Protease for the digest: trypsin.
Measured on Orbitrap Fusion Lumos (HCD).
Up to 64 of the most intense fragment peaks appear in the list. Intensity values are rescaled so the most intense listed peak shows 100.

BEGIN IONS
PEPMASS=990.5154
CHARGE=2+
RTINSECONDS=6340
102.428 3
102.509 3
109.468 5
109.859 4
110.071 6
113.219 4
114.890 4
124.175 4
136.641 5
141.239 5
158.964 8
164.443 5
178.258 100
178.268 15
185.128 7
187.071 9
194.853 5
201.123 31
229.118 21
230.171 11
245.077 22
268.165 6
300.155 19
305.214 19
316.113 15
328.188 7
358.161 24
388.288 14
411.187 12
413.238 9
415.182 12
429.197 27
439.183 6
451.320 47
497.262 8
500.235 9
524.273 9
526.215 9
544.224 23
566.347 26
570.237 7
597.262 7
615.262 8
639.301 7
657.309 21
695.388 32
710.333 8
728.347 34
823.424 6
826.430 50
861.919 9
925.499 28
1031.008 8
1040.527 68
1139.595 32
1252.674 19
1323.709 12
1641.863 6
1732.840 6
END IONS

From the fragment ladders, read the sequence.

Charge 2+ and m/z 990.5154 put the neutral mass of the precursor at 1979.016 Da.

For the y series, read from the C-terminus and start from water plus a proton (19.018):
y1 451.320: +432.302 = K(+304.21)
y2 566.347: +115.027 = D
y3 695.388: +129.041 = E
y4 826.430: +131.042 = M
y5 925.499: +99.069 = V
y6 1040.527: +115.028 = D
y7 1139.595: +99.068 = V
y8 1252.674: +113.079 = L/I
y9 1323.709: +71.035 = A
From the last y ion to the whole peptide (MH+): 656.31 = an unassigned stretch

The b ions, taken from the N-terminus, build up from a proton (1.007):
b2 229.118: +228.111 = tentatively D + L/I, or E + V, or M + P, order unknown
b3 300.155: +71.037 = A
b4 415.182: +115.027 = D
b5 544.224: +129.042 = E
b6 657.309: +113.085 = L/I
b7 728.347: +71.038 = A

Combined: [228.111]ADELALVDVMEDK(tmtpro). These steps give only the mass of each gap. Any L could be I.

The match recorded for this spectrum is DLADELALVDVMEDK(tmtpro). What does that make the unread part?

- DL: calculated 228.111, observed 228.111
Total: 1979.009 Da calculated, 1979.016 Da from the precursor.

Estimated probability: 99%
Assignments: 185.128 = internal-LA | 187.071 = internal-AD | 201.123 = a2 | 229.118 = b2 | 245.077 = internal-DE | 300.155 = b3 | 305.214 = intact tag | 316.113 = internal-ADE | 328.188 = internal-LVD | 358.161 = internal-DEL | 415.182 = b4 | 429.197 = internal-LADE | 451.320 = y1 | 526.215 = b5-H2O | 544.224 = b5 | 566.347 = y2 | 639.301 = b6-H2O | 657.309 = b6 | 695.388 = y3 | 710.333 = b7-H2O | 728.347 = b7 | 823.424 = b8-H2O | 826.430 = y4 | 925.499 = y5 | 1040.527 = y6 | 1139.595 = y7 | 1252.674 = y8 | 1323.709 = y9